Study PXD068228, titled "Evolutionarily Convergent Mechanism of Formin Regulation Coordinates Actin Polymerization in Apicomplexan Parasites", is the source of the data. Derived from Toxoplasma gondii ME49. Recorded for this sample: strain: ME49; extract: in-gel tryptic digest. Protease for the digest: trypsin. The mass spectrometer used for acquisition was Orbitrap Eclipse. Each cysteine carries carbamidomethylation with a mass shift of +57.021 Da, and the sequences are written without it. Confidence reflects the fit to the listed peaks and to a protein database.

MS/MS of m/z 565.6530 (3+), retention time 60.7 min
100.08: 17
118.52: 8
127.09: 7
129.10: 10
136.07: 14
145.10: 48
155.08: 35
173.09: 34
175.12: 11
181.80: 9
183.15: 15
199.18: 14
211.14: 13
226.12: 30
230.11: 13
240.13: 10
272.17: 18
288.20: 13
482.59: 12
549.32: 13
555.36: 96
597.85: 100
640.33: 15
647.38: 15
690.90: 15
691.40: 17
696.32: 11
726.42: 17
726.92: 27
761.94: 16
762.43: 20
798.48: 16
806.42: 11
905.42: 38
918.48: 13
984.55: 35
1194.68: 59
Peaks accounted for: 175.12: y(1) +R, 555.36: y(5), 798.48: y(7) +KD, 984.55: y(9) +GE, 549.32: y(10)++ +I, 1194.68: y(11) +P, 597.85: y(11)++, 647.38: y(12)++ +V, 690.90: y(13)++ +S, 726.42: y(14)++ +A, 761.94: y(15)++ +A, 173.09: b(2) +AT, 155.08: b(2)-H2O, 226.12: b(3)-H2O, 145.10: a(2), 183.15: PI-CO internal, 211.14: PI internal, 230.11: AAS internal, 640.33: PIGEKD internal, 691.40: y(13)++ 13C, 726.92: y(14)++ 13C
What it could be:
  ATAASVPIGEKDPLLGR (confident, 99%)
Modified residues: none; Molecular formula: C74H127N21O24; Matched intensity: 74%; Backbone bonds with an ion: 10 of 16; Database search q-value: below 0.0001; Neutral mass: 1693.937 Da